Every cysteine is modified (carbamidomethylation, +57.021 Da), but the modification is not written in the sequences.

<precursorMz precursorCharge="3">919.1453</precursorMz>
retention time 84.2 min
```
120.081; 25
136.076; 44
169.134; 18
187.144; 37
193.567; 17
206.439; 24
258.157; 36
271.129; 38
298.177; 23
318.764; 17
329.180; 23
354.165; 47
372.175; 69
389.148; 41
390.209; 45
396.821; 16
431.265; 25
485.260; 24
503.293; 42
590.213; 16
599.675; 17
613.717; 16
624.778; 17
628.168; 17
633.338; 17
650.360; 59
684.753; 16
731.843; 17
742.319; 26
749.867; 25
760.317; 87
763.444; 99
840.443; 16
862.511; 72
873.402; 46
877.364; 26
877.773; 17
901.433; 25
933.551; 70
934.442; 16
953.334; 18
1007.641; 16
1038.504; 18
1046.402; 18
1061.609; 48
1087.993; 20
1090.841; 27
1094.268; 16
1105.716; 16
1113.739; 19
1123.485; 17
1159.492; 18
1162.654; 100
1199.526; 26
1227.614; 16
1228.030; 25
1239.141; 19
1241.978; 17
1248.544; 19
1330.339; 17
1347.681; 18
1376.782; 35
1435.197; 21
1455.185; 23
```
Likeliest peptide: [Acetyl]-LDTLCDLYETLTITQAVIFLNTR
Posterior probability: 50%
Other candidates: [Acetyl]-LDTLCDLYETLTITQAVIFINTR (confidence 50%)
The sequence fits with Ile and with Leu.
Marked peaks for the leading candidate: 120.081 is immonium F, 136.076 is immonium Y, 258.157 is y2-H2O, 271.129 is b2, 329.180 is internal LNT, 354.165 is b3-H2O, 372.175 is b3, 389.148 is internal LCD, 390.209 is y3, 431.265 is internal AVIF, 485.260 is b4, 503.293 is y4, 633.338 is y5-NH3, 650.360 is y5, 760.317 is b6, 763.444 is y6, 862.511 is y7, 873.402 is b7, 933.551 is y8, 1061.609 is y9, 1162.654 is y10, 1248.544 is b10-H2O, 1376.782 is y12

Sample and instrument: The specimen is from Homo sapiens. The sample: clinical group: histologically normal; time: adult; material: ovary; extract: SDS-PAGE gel protein fractionation; method: gel fractionation, LTQ Orbitrap Elite; fraction: 16. Proteolytic enzyme: trypsin. The peptide ions were fragmented by HCD.